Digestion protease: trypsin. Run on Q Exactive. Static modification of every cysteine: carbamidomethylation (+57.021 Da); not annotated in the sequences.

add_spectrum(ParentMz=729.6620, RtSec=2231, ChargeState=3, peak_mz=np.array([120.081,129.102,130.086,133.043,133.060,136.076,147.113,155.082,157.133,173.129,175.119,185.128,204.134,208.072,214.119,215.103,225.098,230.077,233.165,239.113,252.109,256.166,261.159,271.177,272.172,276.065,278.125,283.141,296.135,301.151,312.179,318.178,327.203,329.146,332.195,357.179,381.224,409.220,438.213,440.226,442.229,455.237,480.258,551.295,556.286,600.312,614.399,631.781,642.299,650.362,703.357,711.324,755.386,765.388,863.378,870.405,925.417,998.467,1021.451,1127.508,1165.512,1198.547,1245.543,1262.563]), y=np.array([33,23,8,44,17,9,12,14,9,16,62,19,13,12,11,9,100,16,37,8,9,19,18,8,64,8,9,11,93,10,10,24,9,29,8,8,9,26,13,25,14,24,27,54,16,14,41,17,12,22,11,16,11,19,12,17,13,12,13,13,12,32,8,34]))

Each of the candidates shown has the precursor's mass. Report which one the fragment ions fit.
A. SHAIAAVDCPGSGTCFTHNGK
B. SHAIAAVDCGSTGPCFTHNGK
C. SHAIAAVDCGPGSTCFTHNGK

It is A, SHAIAAVDCPGSGTCFTHNGK. Count of matched b and y ions: 19 for A, 17 for B and 17 for C.

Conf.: near certain, 99%
Labelled peaks:
  120.081 imm F
  129.102 y1-H2O
  130.086 y1-NH3
  133.043 imm C(cam)
  147.113 y1
  155.082 internal PG
  157.133 internal AI-CO
  185.128 internal AI
  204.134 y2
  215.103 internal VD
  225.098 b2
  239.113 internal TH
  252.109 internal HN
  256.166 internal AIA
  276.065 internal DC
  278.125 b3-H2O
  296.135 b3
  301.151 y3-NH3
  318.178 y3
  327.203 internal AIAA
  357.179 internal AAVD
  381.224 a4
  409.220 b4
  438.213 y4-NH3
  455.237 y4
  480.258 b5
  551.295 b6
  556.286 y5
  631.781 y12++
  650.362 b7
  703.357 y6
  765.388 b8
  863.378 y7
  925.417 b9
  1021.451 y9
  1165.512 y11
  1245.543 y12-NH3
  1262.563 y12